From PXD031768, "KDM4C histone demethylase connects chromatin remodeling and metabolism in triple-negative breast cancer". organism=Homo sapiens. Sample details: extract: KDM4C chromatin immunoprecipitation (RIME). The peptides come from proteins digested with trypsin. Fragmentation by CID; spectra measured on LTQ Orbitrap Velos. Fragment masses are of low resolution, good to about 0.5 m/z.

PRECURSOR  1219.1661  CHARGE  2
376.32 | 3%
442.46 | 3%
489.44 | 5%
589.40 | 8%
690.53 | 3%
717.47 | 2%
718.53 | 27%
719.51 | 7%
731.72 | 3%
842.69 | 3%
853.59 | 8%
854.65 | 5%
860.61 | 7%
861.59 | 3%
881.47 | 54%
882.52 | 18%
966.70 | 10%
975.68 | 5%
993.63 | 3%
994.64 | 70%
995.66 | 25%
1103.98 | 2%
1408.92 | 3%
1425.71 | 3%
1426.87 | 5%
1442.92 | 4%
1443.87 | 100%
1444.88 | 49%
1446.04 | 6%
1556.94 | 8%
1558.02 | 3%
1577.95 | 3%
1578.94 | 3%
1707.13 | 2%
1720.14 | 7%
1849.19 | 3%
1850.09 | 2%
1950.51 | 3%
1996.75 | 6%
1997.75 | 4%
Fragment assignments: 376.32 [y1+]; 489.44 [y2+]; 731.72 [y4+]; 860.61 [y5+]; 975.68 [y6+]; 1443.87 [y10+]; 1556.94 [y11+]; 442.46 [b2+]; 589.40 [b3+]; 718.53 [b4+]; 881.47 [b5+]; 994.64 [b6+]; 1577.95 [b11+]; 1707.13 [b12+]; 842.69 [y5-H2O+]; 1425.71 [y10-H2O+]; 1426.87 [y10-NH3+]; 690.53 [a4+]; 853.59 [a5+]; 966.70 [a6+]; 719.51 [b4+ isotope]; 861.59 [y5+ isotope]; 882.52 [b5+ isotope]; 995.66 [b6+ isotope]; 1444.88 [y10+ isotope]; 1558.02 [y11+ isotope]; 1578.94 [b11+ isotope]
Best hit: (+229.16)-VLFEYIPQNEDELELK(+229.16)
Posterior probability: 99%
PTMs: a TMT 6/10/11-plex tag on the N-terminus and a TMT 6/10/11-plex tag on K16
Molecular formula: C107[13C]8H179N21[15N]2O34
Precursor mass error: -0.7 ppm
Bond coverage: 10 of 15
Protein: CD2-associated protein (CD2AP, Q9Y5K6)
Organism: Homo sapiens